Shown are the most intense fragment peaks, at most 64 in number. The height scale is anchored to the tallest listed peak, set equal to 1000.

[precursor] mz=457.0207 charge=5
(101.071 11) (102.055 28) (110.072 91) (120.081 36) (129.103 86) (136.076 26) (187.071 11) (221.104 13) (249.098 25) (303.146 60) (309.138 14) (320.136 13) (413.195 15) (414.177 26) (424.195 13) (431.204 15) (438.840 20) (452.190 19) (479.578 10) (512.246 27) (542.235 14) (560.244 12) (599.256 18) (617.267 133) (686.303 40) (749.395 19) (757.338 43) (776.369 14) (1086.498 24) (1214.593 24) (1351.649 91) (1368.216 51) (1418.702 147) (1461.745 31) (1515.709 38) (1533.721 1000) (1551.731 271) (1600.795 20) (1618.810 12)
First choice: EAHKSEIAHRYNDLGEQHF [0.90]
Chemical formula: C99H145N31O32
Calculated monoisotopic mass: 2280.0672 Da
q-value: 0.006
From protein: Albumin (Alb, P07724)
Protein positions: 25-43
Neutral mass: 2280.067 Da
Residues the ladder does not order: E1-D13, H18-F19
Explained peaks: 101.071 is Q immonium, 102.055 is a1, 110.072 is H immonium, 120.081 is F immonium, 136.076 is Y immonium, 187.071 is internal GE, 303.146 is y2, 309.138 is y5^2+, 320.136 is b3-18, 413.195 is y3-18, 414.177 is y3-17, 431.204 is y3, 452.190 is internal GEQH, 542.235 is y4-18, 560.244 is y4, 599.256 is y5-18, 617.267 is y5, 776.369 is b13^2+, 1418.702 is b12-18, 1533.721 is b13-18, 1551.731 is b13

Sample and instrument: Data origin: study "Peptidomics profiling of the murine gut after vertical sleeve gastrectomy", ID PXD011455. Sample species: Mus musculus. Sample conditions: extract: 80% acetonitrile supernatant, HLB solid phase extraction, reduced and alkylated peptides. The analysis was done without digesting the sample with a protease. Instrument: Q Exactive.